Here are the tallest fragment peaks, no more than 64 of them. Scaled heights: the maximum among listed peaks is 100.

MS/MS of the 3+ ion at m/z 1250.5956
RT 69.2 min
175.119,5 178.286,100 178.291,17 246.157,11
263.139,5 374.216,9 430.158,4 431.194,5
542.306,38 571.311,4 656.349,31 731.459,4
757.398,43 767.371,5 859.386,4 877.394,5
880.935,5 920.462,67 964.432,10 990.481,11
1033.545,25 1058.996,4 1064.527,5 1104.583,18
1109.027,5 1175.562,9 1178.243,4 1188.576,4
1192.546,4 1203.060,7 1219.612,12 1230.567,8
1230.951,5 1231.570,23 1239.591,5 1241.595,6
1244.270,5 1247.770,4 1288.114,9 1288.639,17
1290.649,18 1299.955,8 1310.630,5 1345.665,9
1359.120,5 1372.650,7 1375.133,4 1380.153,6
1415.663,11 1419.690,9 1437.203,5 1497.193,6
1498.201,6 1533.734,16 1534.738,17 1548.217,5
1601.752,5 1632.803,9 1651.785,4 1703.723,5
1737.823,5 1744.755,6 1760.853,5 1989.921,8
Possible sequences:
  FDVSVEAELGQLGGQEDDVQVNEADALYTNPAQAR as its M+1 isotope: favoured, 80%
  FDVSVEAELGQLGGQ(+0.98)EDDVQVNEADALYTNPAQAR: outside chance, 10%
Deamidation and a 13C precursor both add about 1 Da.
Source protein: D-tagatose-1,6-bisphosphate aldolase subunit GatY (gatY, P0C8J6); Residues: 127-161; Taxon: Escherichia coli; Neutral mass: 3748.765 Da (M+1 peak)
Peak annotations for the leading candidate: 175.119: y1+, 246.157: y2+, 374.216: y3+, 430.158: internal GQED, 431.194: b4-H2O+, 542.306: y5+, 656.349: y6+, 757.398: y7+, 767.371: y14++, 859.386: b8-H2O+, 877.394: b8+, 880.935: y16++, 920.462: y8+, 990.481: b9+, 1033.545: y9+, 1104.583: y10+, 1175.562: b11+, 1219.612: y11+, 1288.639: b12+, 1290.649: y12+, 1345.665: b13+, 1380.153: y26++, 1419.690: y13+, 1533.734: y14+, 1534.738: y14+ 13C, 1632.803: y15+, 1760.853: y16+

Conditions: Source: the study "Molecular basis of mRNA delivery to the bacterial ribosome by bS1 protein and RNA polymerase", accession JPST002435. Species: Escherichia coli. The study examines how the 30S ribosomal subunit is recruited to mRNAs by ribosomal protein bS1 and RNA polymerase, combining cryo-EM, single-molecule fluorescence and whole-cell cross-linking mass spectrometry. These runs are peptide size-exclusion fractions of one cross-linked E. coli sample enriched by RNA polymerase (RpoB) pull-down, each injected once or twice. Cleavage enzyme: trypsin. Acquisition: HCD on Orbitrap Fusion Lumos.